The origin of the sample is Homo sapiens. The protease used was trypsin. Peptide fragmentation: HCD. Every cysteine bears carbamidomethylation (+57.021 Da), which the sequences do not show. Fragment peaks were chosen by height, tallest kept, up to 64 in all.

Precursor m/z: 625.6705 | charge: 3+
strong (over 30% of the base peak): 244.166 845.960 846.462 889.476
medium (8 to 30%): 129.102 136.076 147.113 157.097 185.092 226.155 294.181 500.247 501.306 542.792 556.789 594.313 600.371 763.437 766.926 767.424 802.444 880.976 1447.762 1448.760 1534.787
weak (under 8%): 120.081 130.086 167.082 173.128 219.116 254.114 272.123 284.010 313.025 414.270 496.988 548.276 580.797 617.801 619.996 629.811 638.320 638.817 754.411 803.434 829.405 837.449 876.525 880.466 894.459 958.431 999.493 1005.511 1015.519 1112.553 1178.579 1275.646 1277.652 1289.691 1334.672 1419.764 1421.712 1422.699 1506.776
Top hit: PSSASIRDANLYVSGLPK
Confidence: 0.99
Lower-ranked matches: none found
Mods: none | Error: -0.1 ppm | Intensity explained: 76% | Bond coverage: 11 of 17 | Measured neutral mass: 1873.990 Da
Matched peaks:
* 147.113 = y1
* 244.166 = y2
* 414.270 = y4
* 501.306 = y5
* 600.371 = y6
* 763.437 = y7
* 876.525 = y8
* 766.926 = y14^2
* 802.444 = y15^2
* 845.960 = y16^2
* 889.476 = y17^2
* 185.092 = b2
* 272.123 = b3
* 999.493 = b10
* 500.247 = b10^2
* 556.789 = b11^2
* 638.320 = b12^2
* 129.102 = y1-H2O
* 130.086 = y1-NH3
* 226.155 = y2-H2O
* 837.449 = y16-NH3^2
* 880.466 = y17-H2O^2
* 167.082 = b2-H2O
* 254.114 = b3-H2O
* 548.276 = b11-NH3^2
* 629.811 = b12-NH3^2
* 157.097 = a2
* 619.996 = prec-NH3^3
* 136.076 = imm. Y
* 638.817 = b12^2 iso1
* 767.424 = y14^2 iso1
* 846.462 = y16^2 iso1
* 880.976 = y17-H2O^2 iso1